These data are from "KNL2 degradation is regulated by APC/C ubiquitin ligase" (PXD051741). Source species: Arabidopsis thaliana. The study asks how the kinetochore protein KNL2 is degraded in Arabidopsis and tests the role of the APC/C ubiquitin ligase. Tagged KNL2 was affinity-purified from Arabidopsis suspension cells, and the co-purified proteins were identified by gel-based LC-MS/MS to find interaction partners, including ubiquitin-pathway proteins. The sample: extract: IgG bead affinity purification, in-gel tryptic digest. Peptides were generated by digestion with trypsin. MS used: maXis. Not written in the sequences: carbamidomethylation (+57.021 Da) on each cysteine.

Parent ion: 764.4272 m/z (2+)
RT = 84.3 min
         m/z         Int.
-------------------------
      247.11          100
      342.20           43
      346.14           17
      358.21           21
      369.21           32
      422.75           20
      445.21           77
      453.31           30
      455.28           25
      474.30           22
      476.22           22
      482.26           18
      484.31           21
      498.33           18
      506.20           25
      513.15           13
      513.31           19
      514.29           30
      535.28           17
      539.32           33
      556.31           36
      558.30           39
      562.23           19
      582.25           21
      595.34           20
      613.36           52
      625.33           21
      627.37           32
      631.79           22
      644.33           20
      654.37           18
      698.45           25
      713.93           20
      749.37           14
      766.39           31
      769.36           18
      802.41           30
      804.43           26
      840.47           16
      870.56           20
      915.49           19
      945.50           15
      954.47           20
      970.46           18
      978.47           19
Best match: LVEITGIPFLPTPM
Certainty: 99%
Other candidates: n/a
PTMs: none
Formula: C73H118N14O19S
Calculated monoisotopic mass: 1526.8418 Da
Precursor error: -1.3 ppm
Bonds covered: 7 of 13
Measured neutral mass: 1526.840 Da
Peptide ends: one end was not made by the enzyme
Ions assigned: {"247.11": "y2", "445.21": "y4", "558.30": "y5", "802.41": "y7", "915.49": "y8", "342.20": "b3", "455.28": "b4", "613.36": "b6", "595.34": "b6-H2O", "358.21": "int(IPF)", "369.21": "int(TGIP)"}